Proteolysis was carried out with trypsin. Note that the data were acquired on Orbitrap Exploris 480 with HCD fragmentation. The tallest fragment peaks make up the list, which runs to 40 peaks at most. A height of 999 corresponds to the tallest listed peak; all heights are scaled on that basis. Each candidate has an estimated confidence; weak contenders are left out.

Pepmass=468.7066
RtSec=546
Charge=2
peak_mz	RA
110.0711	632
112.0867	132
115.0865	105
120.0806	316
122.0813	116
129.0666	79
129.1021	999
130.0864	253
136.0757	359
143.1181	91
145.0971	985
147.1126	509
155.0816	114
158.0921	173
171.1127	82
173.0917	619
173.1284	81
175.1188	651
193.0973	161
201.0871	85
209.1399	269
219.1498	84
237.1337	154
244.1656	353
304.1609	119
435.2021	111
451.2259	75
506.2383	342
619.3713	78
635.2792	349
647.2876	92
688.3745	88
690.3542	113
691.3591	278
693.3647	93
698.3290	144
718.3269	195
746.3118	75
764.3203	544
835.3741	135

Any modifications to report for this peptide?
None to report.

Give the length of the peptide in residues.
8 residues long.

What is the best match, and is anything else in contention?
TAEEAMER [0.99]

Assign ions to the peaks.
145.10: a2
175.12: y1
173.09: b2
764.32: y6
635.28: y5
506.24: y4
158.09: y1-17
112.09: imm R-17
304.16: y2
155.08: b2-18
435.20: y3
201.09: AE internal
746.31: y6-18